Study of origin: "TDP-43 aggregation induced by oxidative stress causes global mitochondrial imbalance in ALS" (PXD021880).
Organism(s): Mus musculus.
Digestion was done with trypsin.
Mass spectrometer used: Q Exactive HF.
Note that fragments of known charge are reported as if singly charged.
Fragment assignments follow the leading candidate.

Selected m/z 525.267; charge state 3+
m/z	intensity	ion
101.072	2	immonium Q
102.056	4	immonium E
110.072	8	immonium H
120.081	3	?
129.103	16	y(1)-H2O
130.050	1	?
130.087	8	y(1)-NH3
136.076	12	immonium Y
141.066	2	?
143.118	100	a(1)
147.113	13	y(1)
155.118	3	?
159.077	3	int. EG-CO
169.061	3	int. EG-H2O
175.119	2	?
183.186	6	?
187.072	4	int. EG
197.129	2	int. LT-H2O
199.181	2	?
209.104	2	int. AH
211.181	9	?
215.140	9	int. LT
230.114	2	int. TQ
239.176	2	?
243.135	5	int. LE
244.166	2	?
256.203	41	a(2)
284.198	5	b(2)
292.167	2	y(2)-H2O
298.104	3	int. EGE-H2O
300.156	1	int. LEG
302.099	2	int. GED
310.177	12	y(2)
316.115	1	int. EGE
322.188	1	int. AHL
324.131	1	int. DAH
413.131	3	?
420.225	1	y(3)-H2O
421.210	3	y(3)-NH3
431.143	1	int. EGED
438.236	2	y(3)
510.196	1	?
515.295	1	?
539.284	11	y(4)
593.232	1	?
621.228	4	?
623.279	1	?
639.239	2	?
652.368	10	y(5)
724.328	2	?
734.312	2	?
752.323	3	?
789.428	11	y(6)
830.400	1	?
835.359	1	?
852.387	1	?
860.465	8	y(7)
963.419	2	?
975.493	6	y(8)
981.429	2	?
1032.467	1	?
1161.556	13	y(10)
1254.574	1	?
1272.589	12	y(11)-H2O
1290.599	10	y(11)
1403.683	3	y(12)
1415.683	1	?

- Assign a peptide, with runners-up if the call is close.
  [+57.0215]-LLEGEDAHLTQYK, probability 85%